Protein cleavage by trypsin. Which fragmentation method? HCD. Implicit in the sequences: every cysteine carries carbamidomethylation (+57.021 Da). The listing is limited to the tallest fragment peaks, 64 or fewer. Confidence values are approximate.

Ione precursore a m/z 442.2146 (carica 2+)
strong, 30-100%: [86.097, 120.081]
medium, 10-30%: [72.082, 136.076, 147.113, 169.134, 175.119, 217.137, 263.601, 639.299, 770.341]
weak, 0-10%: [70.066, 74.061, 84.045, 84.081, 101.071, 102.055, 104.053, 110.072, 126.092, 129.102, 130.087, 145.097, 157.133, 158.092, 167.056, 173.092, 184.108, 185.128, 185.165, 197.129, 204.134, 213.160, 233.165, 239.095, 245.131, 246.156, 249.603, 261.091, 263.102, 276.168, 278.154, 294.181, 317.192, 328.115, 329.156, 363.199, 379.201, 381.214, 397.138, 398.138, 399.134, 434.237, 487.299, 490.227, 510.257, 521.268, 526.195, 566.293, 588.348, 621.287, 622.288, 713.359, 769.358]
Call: LMEESFK, probability 0.99
Molecular formula: C39H62N8O13S | Precursor mass error: -1.2 ppm | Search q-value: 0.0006 | Observed mass: 882.415 Da
Marked peaks:
m/z 84.045: imm E-H2O
m/z 84.081: imm K-NH3
m/z 86.097: imm L/I
m/z 102.055: imm E
m/z 104.053: imm M
m/z 120.081: imm F
m/z 129.102: y1-H2O
m/z 130.087: y1-NH3
m/z 147.113: y1
m/z 217.137: a2
m/z 245.131: b2
m/z 261.091: internal ME
m/z 294.181: y2
m/z 363.199: y3-H2O
m/z 381.214: y3
m/z 510.257: y4
m/z 621.287: y5-H2O
m/z 639.299: y5
m/z 770.341: y6